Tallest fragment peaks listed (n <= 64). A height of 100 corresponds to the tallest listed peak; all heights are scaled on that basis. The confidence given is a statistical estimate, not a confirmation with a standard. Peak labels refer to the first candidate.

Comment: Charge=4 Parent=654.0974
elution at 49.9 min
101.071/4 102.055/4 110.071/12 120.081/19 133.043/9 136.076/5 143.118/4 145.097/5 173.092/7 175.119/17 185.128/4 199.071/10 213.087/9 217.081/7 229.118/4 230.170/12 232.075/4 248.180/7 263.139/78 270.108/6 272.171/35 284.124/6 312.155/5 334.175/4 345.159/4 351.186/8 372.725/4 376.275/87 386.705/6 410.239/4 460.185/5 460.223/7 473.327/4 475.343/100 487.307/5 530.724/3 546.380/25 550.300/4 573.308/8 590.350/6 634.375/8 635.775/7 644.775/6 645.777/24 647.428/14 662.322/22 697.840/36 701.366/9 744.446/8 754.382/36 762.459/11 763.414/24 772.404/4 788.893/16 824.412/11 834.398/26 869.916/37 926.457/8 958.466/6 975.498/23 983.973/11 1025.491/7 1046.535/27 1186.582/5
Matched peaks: 475.343 y2 | 376.275 y1 | 869.916 b14++ | 697.840 b11++ | 754.382 b12++ | 834.398 b13++ | 546.380 y3 | 662.322 b10++ | 647.428 y4 | 110.071 immonium H | 230.170 tag ion | 983.973 b16++ | 762.459 y5 | 199.071 int. DT-H2O | 133.043 immonium C(cam) | 701.366 b4 | 573.308 b3 | 744.446 y5-H2O | 926.457 b15++ | 173.092 int. TA | 217.081 int. DT | 460.223 b2 | 1025.491 b17-H2O++ | 958.466 b7 | 1186.582 b9 | 145.097 int. TA-CO | 460.185 int. C(cam)ALD | 102.055 immonium E | 185.128 int. AI | 772.404 b5 | 101.071 immonium Q | 345.159 int. AIC(cam) | 229.118 int. DL | 232.075 int. C(cam)A | 372.725 y5-H2O++
Candidates, best first:
1. (tmt)-DDLQAGEVEHAIC(cam)ALDTAVK(tmt)	99%
Modifications: a TMT 6/10/11-plex tag on the N-terminus, carbamidomethylation on C13 and a TMT 6/10/11-plex tag on K20 | Chemical formula: C106[13C]8H187N27[15N]2O38S | Calculated mass: 2612.3522 Da | Precursor error: +3.2 ppm | Intensity explained: 59% | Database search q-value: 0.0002 | Species: Oceanidesulfovibrio marinus | Observed mass: 2612.360 Da

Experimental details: The specimen is from Oceanidesulfovibrio marinus. For digestion, trypsin was used. The measurements used Q Exactive Plus as the mass spectrometer and HCD for fragmentation.